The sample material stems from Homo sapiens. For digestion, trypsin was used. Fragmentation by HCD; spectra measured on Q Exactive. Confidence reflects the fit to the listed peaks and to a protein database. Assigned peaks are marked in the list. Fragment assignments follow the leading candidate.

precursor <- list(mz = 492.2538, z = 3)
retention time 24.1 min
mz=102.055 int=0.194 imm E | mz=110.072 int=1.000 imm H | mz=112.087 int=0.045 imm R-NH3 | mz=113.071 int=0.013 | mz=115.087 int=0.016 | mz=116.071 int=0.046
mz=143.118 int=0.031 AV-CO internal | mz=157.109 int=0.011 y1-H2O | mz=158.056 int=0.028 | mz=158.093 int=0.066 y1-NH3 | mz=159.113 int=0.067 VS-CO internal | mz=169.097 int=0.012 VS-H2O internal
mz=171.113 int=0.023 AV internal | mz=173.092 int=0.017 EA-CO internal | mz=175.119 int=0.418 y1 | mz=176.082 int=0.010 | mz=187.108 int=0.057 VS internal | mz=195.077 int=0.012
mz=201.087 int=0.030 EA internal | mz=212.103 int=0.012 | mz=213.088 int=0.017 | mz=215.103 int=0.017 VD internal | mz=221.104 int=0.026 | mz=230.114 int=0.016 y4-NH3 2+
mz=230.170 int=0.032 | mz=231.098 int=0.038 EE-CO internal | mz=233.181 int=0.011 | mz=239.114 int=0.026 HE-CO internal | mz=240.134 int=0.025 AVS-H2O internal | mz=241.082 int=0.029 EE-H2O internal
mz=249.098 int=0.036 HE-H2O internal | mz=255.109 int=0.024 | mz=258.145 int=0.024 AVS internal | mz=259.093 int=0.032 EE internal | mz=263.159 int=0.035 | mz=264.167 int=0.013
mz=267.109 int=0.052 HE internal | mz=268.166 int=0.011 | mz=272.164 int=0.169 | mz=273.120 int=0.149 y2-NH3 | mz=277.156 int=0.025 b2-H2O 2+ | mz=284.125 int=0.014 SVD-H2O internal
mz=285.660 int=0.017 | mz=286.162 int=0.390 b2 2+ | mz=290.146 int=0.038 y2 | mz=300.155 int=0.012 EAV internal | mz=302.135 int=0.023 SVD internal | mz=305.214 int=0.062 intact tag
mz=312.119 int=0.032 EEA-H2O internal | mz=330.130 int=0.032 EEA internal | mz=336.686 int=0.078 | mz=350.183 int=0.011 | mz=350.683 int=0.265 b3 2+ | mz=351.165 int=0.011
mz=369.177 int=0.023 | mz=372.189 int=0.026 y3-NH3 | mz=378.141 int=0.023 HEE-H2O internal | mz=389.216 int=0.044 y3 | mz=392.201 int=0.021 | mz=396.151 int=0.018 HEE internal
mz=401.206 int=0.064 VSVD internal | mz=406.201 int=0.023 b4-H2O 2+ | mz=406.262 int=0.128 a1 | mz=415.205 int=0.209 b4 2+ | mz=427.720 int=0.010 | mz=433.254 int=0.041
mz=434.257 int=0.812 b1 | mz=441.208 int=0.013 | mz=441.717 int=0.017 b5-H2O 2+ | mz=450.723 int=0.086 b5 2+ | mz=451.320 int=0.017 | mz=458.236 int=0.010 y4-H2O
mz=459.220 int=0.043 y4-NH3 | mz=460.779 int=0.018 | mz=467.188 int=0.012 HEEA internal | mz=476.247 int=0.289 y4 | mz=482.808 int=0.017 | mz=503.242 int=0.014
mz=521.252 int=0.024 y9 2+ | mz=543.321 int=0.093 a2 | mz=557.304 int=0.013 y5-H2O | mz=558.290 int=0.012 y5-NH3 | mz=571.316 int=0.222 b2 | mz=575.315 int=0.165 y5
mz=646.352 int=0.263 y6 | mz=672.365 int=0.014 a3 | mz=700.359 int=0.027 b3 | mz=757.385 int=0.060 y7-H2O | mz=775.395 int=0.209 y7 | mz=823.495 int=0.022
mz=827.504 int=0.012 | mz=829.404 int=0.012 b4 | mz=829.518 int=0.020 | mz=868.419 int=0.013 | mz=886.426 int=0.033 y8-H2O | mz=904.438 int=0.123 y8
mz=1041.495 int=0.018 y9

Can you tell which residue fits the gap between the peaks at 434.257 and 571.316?
With a residue mass of 137.059, histidine (H) matches the gap of 137.059.

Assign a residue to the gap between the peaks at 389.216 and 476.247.
The interval measures 87.031 and matches serine (S), residue mass 87.032.

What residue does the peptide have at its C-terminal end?
R (arginine).

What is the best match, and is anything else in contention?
{"(tmtpro)-EHEEAVSVDR": "99%"}